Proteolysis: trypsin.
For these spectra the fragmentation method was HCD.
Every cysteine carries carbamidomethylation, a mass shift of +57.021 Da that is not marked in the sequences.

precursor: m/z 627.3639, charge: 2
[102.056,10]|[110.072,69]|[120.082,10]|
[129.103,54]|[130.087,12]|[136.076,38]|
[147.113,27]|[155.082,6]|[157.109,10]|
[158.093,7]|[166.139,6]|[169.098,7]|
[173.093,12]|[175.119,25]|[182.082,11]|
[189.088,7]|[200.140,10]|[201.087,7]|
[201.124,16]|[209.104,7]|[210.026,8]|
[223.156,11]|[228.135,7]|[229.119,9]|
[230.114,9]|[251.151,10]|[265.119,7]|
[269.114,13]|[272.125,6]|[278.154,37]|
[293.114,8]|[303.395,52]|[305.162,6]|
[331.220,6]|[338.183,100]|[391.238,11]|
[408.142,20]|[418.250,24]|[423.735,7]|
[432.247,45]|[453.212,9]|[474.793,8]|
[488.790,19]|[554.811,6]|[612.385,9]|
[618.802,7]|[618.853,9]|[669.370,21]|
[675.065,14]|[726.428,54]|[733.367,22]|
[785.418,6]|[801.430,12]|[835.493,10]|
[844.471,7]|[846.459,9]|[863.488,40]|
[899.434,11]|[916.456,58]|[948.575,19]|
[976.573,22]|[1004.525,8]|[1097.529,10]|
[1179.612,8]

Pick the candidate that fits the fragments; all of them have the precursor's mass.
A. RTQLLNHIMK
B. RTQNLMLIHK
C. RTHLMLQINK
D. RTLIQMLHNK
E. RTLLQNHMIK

RTQLLNHIMK, option A. b and y ions that find a matching peak: 9 for A, 1 for B, 1 for C, 2 for D and 6 for E.

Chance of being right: 99%
Ions assigned:
| m/z | ion |
|---|---|
| 110.072 | imm H |
| 726.428 | b6+ |
| 129.103 | y1-H2O+ |
| 432.247 | b7++ |
| 863.488 | b7+ |
| 278.154 | y2+ |
| 147.113 | y1+ |
| 976.573 | b8+ |
| 488.790 | b8++ |
| 948.575 | a8+ |
| 130.087 | y1-NH3+ |
| 391.238 | y3+ |
| 835.493 | a7+ |
| 846.459 | b7-NH3+ |
| 618.853 | precursor-NH3++ |
| 612.385 | b5+ |
| 423.735 | b7-NH3++ |